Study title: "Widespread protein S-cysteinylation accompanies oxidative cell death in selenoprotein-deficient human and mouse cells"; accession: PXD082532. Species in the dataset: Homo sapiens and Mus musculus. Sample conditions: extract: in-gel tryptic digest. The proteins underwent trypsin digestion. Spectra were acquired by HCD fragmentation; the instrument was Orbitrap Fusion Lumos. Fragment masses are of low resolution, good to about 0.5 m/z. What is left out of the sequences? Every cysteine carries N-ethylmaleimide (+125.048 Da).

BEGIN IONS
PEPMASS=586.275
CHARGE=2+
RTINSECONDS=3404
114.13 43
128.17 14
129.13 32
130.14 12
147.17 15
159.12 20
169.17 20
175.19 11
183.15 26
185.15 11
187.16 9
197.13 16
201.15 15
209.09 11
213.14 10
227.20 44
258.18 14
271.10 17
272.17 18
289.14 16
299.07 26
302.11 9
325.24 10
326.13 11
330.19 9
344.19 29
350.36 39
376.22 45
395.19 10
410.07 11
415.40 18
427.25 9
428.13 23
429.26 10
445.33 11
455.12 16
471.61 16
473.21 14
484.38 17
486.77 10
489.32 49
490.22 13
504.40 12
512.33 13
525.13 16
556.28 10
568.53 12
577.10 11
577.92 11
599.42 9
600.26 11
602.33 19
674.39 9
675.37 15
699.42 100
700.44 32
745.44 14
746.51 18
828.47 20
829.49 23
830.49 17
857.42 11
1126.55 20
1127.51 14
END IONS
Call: CDEPILSNR
Match confidence: 99%
Alternatives: none
Elemental formula: C48H78N14O18S
Bonds covered: 7 of 8
Precursor neutral mass: 1170.535 Da
Stretches of unproven order: C1-D2
Peak annotations:
- y6, 699.42
- y4, 489.32
- y3, 376.22
- y6(2+), 350.36
- y6 13C, 700.44
- b2, 344.19
- y7, 828.47
- y5, 602.33
- y2-NH3, 272.17
- y2-H2O, 271.10
- b3-H2O, 455.12
- y2, 289.14
- a1, 201.15
- b3, 473.21
- y4 13C, 490.22
- y1, 175.19
- b2-H2O, 326.13